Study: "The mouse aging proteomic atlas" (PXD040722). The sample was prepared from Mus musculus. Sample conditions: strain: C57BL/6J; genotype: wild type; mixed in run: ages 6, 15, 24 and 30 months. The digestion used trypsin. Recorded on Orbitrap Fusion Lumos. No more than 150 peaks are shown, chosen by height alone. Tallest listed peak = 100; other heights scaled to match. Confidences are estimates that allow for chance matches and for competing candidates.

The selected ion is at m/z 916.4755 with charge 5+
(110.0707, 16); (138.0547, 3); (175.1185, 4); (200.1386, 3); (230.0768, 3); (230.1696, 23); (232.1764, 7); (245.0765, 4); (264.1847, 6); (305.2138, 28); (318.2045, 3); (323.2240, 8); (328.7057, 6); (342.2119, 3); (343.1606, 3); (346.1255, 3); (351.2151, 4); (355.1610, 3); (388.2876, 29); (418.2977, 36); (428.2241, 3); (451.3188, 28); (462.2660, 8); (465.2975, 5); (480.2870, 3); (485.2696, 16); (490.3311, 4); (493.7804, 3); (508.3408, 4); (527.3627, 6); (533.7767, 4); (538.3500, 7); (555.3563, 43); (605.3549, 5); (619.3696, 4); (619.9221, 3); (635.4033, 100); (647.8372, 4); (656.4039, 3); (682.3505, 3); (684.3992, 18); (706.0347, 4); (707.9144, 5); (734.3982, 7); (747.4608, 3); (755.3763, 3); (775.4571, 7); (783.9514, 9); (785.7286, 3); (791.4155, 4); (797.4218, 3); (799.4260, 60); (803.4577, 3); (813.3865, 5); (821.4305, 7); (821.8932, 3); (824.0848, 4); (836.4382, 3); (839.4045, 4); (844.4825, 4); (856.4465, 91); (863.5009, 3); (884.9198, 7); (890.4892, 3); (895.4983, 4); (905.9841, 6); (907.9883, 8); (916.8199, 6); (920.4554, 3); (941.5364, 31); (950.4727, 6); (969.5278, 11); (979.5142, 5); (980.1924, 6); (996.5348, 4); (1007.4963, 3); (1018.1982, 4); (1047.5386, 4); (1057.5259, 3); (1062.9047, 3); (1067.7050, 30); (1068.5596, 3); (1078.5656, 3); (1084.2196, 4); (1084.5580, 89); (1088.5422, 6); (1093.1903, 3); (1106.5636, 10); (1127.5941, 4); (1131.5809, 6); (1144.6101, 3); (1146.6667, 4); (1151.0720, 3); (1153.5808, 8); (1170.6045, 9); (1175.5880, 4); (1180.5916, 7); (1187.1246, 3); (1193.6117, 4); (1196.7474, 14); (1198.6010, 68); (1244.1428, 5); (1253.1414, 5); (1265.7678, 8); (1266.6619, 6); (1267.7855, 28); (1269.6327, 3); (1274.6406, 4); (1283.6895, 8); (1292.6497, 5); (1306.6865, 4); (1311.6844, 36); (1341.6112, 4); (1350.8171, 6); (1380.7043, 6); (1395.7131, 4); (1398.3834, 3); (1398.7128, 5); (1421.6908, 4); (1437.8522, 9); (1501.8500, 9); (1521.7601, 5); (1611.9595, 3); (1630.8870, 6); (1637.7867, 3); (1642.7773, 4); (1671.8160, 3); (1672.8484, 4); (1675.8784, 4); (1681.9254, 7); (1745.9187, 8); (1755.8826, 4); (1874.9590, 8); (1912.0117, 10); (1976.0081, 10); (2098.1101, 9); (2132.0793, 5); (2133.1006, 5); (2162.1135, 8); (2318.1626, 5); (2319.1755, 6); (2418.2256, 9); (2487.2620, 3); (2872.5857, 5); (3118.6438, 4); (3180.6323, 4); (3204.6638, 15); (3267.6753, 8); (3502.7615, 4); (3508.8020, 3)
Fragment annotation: 451.3188 y1, 538.3500 y2, 635.4033 y3, 318.2045 y3(2+), 1067.7050 y4, 1196.7474 y5, 1267.7855 y6, 707.9144 y7(2+), 1501.8500 y8, 1630.8870 y9, 1745.9187 y10, 1874.9590 y11, 1976.0081 y12, 2162.1135 y14, 3180.6323 y21, 3267.6753 y22, 1127.5941 y23(3+), 418.2977 b1, 555.3563 b2, 684.3992 b3, 799.4260 b4, 856.4465 b5, 969.5278 b6, 485.2696 b6(2+), 1084.5580 b7, 1198.6010 b8, 1311.6844 b9, 1642.7773 b12, 821.8932 b12(2+), 2318.1626 b16, 1350.8171 y7-CH4SO, 1437.8522 y8-CH4SO, 1681.9254 y10-CH4SO, 1912.0117 y12-CH4SO, 2098.1101 y14-CH4SO, 533.7767 b7-H2O(2+), 1180.5916 b8-H2O, 647.8372 b9-NH3(2+), 1380.7043 b10-H2O, 755.3763 b11-H2O(2+), 813.3865 b12-NH3(2+), 1151.0720 b16-NH3(2+), 2487.2620 b18-NH3, 527.3627 a2, 656.4039 a3, 941.5364 a6, 1170.6045 a8, 1283.6895 a9, 230.0768 DN internal, 245.0765 ED internal, 343.1606 IDN internal, 346.1255 TED internal, 490.3311 GK(tmtpro) internal, 605.3549 DGK(tmtpro) internal, 619.3696 GK(tmtpro)E internal, 734.3982 EDGK(tmtpro) internal, 110.0707 H immonium, 305.2138 tag ion, 2319.1755 b16 isotope
Top hit: (tmtpro)-LHEDGIDNLSEDGK(tmtpro)EGVSVTEDESM(ox)AEK(tmtpro)PSK(tmtpro)
Confidence: 99%
Modifications: a TMTpro tag on the N-terminus, a TMTpro tag on K14, oxidation on M25, a TMTpro tag on K28 and a TMTpro tag on K31
Molecular formula: C169[13C]28H321N41[15N]8O71S
Theoretical neutral mass: 4577.3437 Da
Mass error: -0.6 ppm
Explained intensity: 68%